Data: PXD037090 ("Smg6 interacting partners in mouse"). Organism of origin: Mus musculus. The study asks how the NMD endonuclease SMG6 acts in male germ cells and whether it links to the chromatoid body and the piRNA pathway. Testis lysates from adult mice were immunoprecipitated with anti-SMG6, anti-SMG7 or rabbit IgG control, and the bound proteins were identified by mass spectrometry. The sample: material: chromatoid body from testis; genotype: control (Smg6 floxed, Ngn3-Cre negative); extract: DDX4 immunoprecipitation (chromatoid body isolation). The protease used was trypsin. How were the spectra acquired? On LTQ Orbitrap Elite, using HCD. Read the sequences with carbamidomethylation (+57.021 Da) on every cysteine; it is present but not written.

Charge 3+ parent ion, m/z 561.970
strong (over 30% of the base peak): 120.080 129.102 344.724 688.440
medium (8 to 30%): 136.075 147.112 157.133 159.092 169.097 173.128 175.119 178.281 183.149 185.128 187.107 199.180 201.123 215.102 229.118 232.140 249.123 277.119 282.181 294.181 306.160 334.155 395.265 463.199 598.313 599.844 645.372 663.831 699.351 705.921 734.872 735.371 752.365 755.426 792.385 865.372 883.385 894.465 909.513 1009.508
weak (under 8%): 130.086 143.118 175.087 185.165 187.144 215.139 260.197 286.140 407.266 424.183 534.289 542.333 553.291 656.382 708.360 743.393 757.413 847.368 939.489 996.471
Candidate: GTGKYDSSSLPALLFK
Conf.: probable, 90%
Close rivals: -
Molecular formula: C77H122N18O24 | Theoretical neutral mass: 1682.8879 Da | Explained intensity: 43% | Bonds covered: 5 of 15 | Precursor neutral mass: 1682.888 Da
Identified fragments: 688.440 y6, 344.724 y6 2+, 129.102 y1-H2O, 120.080 imm(F), 883.385 b9, 865.372 b9-H2O, 136.075 imm(Y), 282.181 internal LPA, 147.112 y1, 395.265 internal LPAL, 294.181 y2, 542.333 internal PALLF, 130.086 y1-NH3, 996.471 b10, 407.266 y3